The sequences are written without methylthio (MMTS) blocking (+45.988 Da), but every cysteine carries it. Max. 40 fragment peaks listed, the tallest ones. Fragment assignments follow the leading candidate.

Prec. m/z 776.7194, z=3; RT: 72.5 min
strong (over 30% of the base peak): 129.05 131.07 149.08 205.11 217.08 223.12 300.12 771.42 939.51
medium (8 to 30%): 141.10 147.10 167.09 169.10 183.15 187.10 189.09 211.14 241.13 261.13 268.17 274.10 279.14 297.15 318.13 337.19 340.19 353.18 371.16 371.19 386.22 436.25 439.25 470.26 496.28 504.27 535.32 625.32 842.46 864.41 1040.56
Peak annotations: 504.27 is y4, 771.42 is y7, 386.22 is y7++, 842.46 is y8, 939.51 is y9, 470.26 is y9++, 1040.56 is y10, 217.08 is b2, 318.13 is b3, 300.12 is b3-H2O, 371.16 is b4-H2O, 189.09 is a2, 141.10 is internal-AP-CO, 169.10 is internal-AP, 183.15 is internal-PI-CO, 211.14 is internal-PI, 268.17 is internal-PAV, 274.10 is internal-GES, 337.19 is internal-PAPA, 340.19 is internal-PIE, 371.19 is internal-TTPA, 436.25 is internal-PAPAV, 439.25 is internal-PIEV, 496.28 is internal-PIEVG, 535.32 is internal-PAPAVV, 625.32 is internal-PIEVGE
Call: SETAPIEVGESSTTPAPAVVEEK 0.90
Chemical formula: C99H162N24O40
Precursor error: -0.7 ppm
Bond coverage: 7 of 22
Taxon: Marchantia polymorpha
Observed mass: 2327.136 Da
Stretches of unproven order: S1-E2, A4-T13, P17-V19, V20-K23

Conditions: In terms of species, the sample is from Marchantia polymorpha. The protease used was trypsin. Data were collected with HCD fragmentation on Orbitrap Exploris 480.